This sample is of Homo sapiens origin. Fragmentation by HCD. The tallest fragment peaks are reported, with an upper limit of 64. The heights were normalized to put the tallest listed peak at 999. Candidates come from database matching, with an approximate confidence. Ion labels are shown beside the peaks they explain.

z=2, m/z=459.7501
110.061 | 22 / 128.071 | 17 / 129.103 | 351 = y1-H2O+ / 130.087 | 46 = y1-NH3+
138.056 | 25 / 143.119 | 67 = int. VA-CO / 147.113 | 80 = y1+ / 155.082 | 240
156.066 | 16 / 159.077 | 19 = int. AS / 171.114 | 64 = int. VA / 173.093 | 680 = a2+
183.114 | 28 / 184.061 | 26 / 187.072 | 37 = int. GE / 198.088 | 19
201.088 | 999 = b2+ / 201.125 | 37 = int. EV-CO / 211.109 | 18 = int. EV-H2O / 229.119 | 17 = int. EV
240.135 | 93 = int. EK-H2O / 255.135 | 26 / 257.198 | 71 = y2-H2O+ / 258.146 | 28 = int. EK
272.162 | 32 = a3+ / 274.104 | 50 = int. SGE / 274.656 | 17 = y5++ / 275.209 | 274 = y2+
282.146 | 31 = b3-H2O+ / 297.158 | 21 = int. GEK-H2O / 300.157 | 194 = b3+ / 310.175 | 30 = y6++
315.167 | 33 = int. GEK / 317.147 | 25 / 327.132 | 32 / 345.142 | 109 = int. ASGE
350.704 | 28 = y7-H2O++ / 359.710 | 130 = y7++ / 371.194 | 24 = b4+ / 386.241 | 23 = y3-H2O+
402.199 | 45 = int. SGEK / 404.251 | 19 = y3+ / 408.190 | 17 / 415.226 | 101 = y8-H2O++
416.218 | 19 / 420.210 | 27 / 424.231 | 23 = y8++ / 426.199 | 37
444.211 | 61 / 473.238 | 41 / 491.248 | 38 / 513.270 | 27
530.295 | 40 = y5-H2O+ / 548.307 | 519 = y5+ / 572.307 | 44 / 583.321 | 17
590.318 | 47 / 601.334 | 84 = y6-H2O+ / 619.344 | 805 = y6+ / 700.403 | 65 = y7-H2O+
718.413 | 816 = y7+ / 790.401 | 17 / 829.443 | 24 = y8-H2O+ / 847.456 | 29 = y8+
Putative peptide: AEVASGEKK
ID confidence: 99%
Modifications: none | Formula: C38H67N11O15 | Theoretical neutral mass: 917.4818 Da | Matched intensity: 88% | Bond coverage: 7 of 8 | Taxon: Homo sapiens | Residues whose order the peaks leave open: S5-G6